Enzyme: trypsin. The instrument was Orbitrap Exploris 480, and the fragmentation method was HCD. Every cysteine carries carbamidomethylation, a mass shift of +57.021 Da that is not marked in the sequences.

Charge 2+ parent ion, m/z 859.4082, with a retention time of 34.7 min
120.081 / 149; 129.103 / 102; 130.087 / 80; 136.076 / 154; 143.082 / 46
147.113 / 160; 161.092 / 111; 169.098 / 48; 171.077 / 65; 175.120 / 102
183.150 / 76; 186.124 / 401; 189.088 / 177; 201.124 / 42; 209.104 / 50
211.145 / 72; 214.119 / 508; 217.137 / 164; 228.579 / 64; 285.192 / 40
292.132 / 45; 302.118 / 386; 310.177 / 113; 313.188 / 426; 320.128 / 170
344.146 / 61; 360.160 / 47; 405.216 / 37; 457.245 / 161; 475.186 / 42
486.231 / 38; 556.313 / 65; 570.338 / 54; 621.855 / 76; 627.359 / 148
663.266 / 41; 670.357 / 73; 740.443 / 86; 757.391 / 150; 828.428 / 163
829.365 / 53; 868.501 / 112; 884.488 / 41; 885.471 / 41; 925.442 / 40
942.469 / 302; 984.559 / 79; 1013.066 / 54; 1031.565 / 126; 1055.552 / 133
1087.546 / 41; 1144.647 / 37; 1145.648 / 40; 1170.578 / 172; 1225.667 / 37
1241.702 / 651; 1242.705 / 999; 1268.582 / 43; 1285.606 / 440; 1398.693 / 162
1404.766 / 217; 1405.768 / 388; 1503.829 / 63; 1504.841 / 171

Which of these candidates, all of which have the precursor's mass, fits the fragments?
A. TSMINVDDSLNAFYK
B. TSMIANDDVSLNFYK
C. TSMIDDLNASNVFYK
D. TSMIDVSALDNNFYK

TSMIDDLNASNVFYK, candidate C. b and y ions that find a matching peak: 7 for A, 7 for B, 15 for C and 8 for D.

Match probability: 0.99
Fragment annotation:
Imm-F 120.08
y1-H2O 129.10
y1-NH3 130.09
Imm-Y 136.08
y1 147.11
a2 161.09
b2-H2O 171.08
b2 189.09
a3 292.13
b3-H2O 302.12
y2 310.18
b3 320.13
int(IDD) 344.15
int(MID) 360.16
y3 457.25
int(MIDD) 475.19
y4 556.31
b6 663.27
y5 670.36
y6 757.39
y7 828.43
y8-NH3 925.44
y8 942.47
y9 1055.55
y10 1170.58
y11-NH3 1268.58
y11 1285.61
y12 1398.69